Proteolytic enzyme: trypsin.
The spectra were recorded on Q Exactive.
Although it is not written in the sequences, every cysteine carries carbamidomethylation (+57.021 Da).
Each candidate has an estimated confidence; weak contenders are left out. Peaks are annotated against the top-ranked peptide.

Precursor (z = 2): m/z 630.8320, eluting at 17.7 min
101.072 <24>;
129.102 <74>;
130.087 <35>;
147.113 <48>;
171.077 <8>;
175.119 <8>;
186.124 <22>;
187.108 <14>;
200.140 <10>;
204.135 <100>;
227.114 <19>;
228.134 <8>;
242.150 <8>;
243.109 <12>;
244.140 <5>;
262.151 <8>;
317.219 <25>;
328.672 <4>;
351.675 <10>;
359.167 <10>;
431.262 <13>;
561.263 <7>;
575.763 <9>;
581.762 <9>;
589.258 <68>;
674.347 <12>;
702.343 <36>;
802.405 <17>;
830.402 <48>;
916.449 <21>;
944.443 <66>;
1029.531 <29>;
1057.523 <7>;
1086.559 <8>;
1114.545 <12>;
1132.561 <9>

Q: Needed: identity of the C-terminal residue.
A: That is lysine (K).

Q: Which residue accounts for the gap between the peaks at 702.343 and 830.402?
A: The step is 128.059; glutamine (Q) has residue mass 128.059 and matches it.

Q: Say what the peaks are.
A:
204.135  y2
129.102  y1-H2O
589.258  b5
944.443  b8
147.113  y1
830.402  b7
702.343  b6
130.087  y1-NH3
1029.531  a9
317.219  y3
101.072  immonium Q
186.124  y2-H2O
916.449  a8
227.114  b2-NH3
802.405  a7
187.108  y2-NH3
431.262  y4
674.347  a6
243.109  internal QN
1114.545  b10
359.167  b3
351.675  b6²⁺
200.140  internal NL-CO
228.134  internal NL
242.150  internal LQ
1086.559  a10
1057.523  b9
561.263  a5
244.140  b2

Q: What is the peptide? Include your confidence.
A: SRDTELQNLGK - secure, 99%